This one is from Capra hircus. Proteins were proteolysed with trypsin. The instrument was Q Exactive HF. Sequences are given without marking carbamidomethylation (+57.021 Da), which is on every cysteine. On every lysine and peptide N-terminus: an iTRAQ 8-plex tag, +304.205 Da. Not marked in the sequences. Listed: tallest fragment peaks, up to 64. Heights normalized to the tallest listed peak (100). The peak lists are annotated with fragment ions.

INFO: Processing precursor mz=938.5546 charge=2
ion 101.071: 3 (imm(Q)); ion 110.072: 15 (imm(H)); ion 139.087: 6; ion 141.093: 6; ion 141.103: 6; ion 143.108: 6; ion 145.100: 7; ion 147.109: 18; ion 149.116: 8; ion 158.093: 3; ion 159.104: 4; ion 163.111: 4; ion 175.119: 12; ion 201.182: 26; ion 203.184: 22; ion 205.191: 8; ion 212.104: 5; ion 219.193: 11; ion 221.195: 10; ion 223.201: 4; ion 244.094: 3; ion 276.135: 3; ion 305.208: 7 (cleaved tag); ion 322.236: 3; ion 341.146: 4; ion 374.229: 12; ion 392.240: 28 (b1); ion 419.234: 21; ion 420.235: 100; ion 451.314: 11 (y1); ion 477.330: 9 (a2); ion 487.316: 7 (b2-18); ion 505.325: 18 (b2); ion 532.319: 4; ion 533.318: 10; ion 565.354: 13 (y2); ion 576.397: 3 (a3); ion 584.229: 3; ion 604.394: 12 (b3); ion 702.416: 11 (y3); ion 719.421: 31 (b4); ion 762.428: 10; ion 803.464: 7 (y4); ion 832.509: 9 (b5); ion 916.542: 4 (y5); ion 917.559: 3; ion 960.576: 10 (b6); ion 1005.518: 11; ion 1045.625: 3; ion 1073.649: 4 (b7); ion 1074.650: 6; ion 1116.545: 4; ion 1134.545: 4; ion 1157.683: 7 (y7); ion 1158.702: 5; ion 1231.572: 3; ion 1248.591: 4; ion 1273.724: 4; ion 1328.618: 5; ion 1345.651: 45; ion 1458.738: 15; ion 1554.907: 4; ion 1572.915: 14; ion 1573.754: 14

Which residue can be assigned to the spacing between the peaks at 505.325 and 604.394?
The residue matching the gap of 99.069 is valine (V), residue mass 99.068.

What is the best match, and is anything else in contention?
SLVDLQLTHNK [99%]

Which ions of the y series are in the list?
y1, y2, y3, y4, y5 and y7.

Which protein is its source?
Lumican (LUM, A0A452FV45), residues 142 to 152 (not unique: other genes encoding it, 1).